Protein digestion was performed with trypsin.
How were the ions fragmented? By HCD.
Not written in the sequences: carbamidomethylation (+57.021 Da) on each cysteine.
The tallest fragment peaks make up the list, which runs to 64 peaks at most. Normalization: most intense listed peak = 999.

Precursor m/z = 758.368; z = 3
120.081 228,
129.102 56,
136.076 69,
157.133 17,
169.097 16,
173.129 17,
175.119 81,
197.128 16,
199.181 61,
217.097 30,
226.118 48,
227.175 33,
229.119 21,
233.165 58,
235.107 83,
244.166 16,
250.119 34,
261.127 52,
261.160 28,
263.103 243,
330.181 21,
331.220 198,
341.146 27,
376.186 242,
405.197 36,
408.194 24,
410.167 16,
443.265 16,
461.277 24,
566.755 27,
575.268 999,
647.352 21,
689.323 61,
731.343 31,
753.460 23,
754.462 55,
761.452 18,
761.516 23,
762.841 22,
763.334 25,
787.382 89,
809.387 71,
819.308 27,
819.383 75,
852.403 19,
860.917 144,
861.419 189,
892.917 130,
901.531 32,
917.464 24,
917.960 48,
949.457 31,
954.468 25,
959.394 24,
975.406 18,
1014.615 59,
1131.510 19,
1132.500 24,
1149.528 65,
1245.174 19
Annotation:
175.119: y1
331.220: y2
809.387: y6
405.197: y6²⁺
1149.528: y9
575.268: y9²⁺
689.323: y11²⁺
762.841: y12²⁺
819.383: y13²⁺
892.917: y14²⁺
949.457: y15²⁺
263.103: b2
376.186: b3
1131.510: y9-H2O
1132.500: y9-NH3
566.755: y9-NH3²⁺
787.382: y13-CH4SO²⁺
860.917: y14-CH4SO²⁺
917.464: y15-CH4SO²⁺
235.107: a2
199.181: internal LI-CO
226.118: internal PQ
227.175: internal LI
229.119: internal DL
233.165: internal IF-CO
261.127: internal LM[Oxidation]
261.160: internal IF
341.146: internal DPQ
408.194: internal FLM[Oxidation]
120.081: immonium F
136.076: immonium Y
861.419: y14-CH4SO²⁺ iso1
917.960: y15-CH4SO²⁺ iso1
Assignment: FDLIFLM[Oxidation]LDPQDEAYDRR (confidence 99%)
PTMs: oxidation on M7
Elemental formula: C102H153N25O32S
Intensity explained: 84%
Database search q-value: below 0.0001
Protein: DNA replication licensing factor MCM4 (mcm4, Q6NZV2)
Protein's organism: Danio rerio
Observed mass: 2272.082 Da
Order not shown by the fragments: F1-D2, L8-D9, P10-D12, E13-D16